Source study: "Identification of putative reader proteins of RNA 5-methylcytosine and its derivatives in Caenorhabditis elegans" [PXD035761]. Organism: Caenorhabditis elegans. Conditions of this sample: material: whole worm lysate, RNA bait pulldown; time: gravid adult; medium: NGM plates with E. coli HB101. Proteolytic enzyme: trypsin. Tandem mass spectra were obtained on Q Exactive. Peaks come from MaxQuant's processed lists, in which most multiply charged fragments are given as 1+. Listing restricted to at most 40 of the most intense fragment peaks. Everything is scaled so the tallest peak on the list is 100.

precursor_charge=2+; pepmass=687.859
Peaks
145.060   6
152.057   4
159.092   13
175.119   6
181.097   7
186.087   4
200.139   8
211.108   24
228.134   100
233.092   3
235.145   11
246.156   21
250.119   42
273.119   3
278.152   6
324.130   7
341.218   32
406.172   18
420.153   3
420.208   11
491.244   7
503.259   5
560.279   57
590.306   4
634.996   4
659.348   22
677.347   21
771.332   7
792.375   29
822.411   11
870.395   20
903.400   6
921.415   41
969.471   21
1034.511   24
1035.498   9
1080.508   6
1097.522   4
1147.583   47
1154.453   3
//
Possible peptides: {"VQILEN(deam)SVAGSEK": "very strong, 99%"}
Modified residues: deamidation on N6; Calculated monoisotopic mass: 1373.7038 Da; Intensity explained: 52%; Cleavages seen: 7 of 12; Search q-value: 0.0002; Protein: Uncharacterized helicase C28H8.3 (C28H8.3, Q09475); Residues: 41-53; Species: Caenorhabditis elegans; Order taken from the database: V1-Q2, S7-V8, G10-K13
Annotated peaks: int. GS at 145.060, a2 at 200.139, b2-NH3 at 211.108, b2 at 228.134, b3 at 341.218, y4 at 420.208, y5 at 491.244, y7 at 677.347, y8 at 792.375, y9-H2O at 903.400, y9 at 921.415, y10 at 1034.511, y11 at 1147.583